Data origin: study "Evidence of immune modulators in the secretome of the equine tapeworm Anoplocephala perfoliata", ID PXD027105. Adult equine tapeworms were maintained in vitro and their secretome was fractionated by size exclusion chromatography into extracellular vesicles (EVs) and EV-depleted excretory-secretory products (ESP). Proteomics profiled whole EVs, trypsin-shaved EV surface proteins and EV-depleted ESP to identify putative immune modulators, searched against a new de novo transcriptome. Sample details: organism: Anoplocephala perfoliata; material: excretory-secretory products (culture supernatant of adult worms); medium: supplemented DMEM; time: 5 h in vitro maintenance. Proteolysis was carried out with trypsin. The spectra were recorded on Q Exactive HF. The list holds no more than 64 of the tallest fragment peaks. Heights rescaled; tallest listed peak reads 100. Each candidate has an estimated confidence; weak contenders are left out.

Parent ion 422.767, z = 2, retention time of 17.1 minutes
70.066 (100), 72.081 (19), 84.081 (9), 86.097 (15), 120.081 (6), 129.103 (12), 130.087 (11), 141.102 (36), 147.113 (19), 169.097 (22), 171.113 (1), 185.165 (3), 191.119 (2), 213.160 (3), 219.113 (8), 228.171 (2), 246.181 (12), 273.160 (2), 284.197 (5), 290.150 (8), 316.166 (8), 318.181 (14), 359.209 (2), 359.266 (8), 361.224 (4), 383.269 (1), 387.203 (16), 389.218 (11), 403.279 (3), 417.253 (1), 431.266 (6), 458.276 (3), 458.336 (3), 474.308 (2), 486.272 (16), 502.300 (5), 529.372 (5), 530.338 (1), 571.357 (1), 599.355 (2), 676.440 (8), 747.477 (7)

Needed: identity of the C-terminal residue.
That is lysine (K).

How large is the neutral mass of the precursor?
Result 843.519 Da; calc: (m/z − 1.00728) × 2.

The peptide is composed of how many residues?
Residues: 8.

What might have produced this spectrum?
PAFAVIVK
Reliability: near certain, 99%
Alternatives: none in contention

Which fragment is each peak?
147.113  y1
246.181  y2
359.266  y3
458.336  y4
529.372  y5
676.440  y6
747.477  y7
169.097  b2
316.166  b3
387.203  b4
486.272  b5
599.355  b6
129.103  y1-H2O
130.087  y1-NH3
228.171  y2-H2O
141.102  a2
359.209  a4
458.276  a5
571.357  a6
171.113  int. AV
185.165  int. VI-CO
191.119  int. AF-CO
213.160  int. VI
219.113  int. AF
284.197  int. AVI
290.150  int. AFA
318.181  int. FAV
383.269  int. AVIV
389.218  int. AFAV
431.266  int. FAVI
70.066  P immonium
72.081  V immonium
84.081  K-NH3 immonium
86.097  L/I immonium
120.081  F immonium

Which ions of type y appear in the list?
y1, y2, y3, y4, y5, y6 and y7.

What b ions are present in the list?
b2, b3, b4, b5 and b6.

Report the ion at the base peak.
m/z 70.066: P immonium, the immonium ion of proline.

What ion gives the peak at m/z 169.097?
m/z 169.097 corresponds to b2, i.e. the first 2 residues (PA), charge 1+.